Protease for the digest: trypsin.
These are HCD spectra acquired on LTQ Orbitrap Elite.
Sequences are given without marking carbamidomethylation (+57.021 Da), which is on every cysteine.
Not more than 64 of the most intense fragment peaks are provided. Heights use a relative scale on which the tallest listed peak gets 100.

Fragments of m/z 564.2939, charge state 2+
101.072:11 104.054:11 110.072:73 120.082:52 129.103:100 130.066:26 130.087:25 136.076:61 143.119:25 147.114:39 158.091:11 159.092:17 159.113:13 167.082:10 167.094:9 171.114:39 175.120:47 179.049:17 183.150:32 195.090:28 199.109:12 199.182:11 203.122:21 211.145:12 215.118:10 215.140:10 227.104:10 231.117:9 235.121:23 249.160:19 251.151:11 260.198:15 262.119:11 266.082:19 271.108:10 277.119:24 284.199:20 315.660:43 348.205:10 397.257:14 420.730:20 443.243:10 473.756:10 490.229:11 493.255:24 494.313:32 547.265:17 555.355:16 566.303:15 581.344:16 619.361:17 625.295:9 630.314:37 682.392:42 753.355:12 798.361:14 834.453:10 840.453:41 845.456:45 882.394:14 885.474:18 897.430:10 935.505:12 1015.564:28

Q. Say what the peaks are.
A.
175.120,y1 +R
493.255,y4 +GNF
630.314,y5 +H
315.660,y5++
840.453,y7 +PI
420.730,y7++
158.091,y1-NH3
348.205,int(PIH)
110.072,immonium H
120.082,immonium F
159.092,immonium W

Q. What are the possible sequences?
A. WTPIHGNFR (98%)

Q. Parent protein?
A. Clathrin/coatomer adaptor adaptin-like N-terminal domain-containing protein (CAALFM_C403560WA, A0A1D8PLU9), residues 219 to 227.

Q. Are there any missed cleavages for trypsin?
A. No, none.

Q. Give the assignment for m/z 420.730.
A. You are looking at y7++ at m/z 420.730, which corresponds to the last 7 residues (PIHGNFR), charge 2+.

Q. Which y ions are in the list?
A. y1, y4, y5 and y7.